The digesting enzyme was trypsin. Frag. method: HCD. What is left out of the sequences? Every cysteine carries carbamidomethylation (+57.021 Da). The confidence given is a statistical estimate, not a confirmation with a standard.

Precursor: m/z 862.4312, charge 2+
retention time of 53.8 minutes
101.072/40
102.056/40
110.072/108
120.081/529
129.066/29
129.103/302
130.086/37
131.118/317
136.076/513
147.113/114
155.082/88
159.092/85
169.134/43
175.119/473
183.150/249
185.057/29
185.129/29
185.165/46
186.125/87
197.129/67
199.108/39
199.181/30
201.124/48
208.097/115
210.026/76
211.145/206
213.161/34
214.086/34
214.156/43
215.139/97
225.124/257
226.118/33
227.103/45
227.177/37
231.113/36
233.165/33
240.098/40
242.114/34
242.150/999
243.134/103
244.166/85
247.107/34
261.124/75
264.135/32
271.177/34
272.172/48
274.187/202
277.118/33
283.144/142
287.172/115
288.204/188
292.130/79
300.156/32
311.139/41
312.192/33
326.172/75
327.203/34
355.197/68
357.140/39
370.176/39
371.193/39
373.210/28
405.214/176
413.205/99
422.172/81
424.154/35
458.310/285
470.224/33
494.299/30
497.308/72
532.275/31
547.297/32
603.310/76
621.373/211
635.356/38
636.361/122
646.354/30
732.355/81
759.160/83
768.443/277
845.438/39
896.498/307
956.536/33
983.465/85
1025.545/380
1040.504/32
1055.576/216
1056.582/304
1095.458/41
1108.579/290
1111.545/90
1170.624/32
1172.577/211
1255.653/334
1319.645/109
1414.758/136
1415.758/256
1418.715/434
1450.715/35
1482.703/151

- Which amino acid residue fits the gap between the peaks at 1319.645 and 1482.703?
  Subtraction gives 163.058, which matches the residue mass of tyrosine (Y) (163.063).

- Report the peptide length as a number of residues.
  Peptide length = 13 residues.

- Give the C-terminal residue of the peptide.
  R (arginine).

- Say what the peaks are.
  175.119: y1
288.204: y2
458.310: y4
621.373: y5
768.443: y6
896.498: y7
1025.545: y8
1172.577: y9
1319.645: y10
1482.703: y11
242.150: b2
405.214: b3
271.177: y2-NH3
1108.579: y9-CH4SO
1255.653: y10-CH4SO
1418.715: y11-CH4SO
225.124: b2-NH3
214.156: a2
199.181: internal-II-CO
227.177: internal-II
264.135: internal-QY-CO
283.144: internal-YF-CO
292.130: internal-QY
311.139: internal-YF
424.154: internal-FM[+15.9949]E
101.072: Imm-Q
102.056: Imm-E
120.081: Imm-F
136.076: Imm-Y

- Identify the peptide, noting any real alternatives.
  1. LQYFM[+15.9949]EQFYGIIR 99%
Probably mixed in: DSGPLSDPITGKPYVPLLEAEEVR, charge 3, m/z 861.45; its peaks: y2 274.187, b4 357.140, b5 470.224, y4 532.275, y5 603.310, y6 732.355, y7 845.438, b10 983.465, y9 1055.576, y12 1414.758